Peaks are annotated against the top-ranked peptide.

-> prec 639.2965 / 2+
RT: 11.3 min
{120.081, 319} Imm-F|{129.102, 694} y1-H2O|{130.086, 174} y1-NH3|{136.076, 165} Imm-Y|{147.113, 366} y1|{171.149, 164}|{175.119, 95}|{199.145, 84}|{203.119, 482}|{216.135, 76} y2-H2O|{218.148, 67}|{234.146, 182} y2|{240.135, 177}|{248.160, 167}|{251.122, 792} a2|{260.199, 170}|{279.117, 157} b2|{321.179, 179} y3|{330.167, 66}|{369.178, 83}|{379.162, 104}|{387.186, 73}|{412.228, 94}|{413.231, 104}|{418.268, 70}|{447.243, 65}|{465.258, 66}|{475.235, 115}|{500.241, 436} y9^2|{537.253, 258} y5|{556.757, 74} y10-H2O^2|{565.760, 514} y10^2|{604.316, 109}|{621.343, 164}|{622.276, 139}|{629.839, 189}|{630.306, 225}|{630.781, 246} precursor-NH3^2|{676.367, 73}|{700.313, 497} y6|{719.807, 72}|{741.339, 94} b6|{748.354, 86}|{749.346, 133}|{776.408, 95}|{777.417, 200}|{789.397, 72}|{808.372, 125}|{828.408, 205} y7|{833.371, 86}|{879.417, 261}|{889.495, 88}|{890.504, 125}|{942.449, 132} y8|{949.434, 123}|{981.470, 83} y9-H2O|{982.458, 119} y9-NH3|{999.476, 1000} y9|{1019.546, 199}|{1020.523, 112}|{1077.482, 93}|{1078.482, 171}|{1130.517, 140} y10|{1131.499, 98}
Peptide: FMGNKYSESSK 99%
Mods: none | Molecular formula: C55H84N14O19S | Intensity explained: 57% | Cleavages seen: 9 of 10 | Taxon: Cellulophaga lytica | Precursor neutral mass: 1276.578 Da | Order not shown by the fragments: S7-E8

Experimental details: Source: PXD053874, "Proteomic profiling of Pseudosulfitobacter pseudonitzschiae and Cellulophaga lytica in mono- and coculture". The study's record names Cellulophaga lytica and Pseudosulfitobacter pseudonitzschiae. The sample: material: cells from agar colonies; medium: RMAR agar (1.2% agar). Protease for the digest: trypsin. MS/MS on Orbitrap Exploris 480, fragmentation by HCD.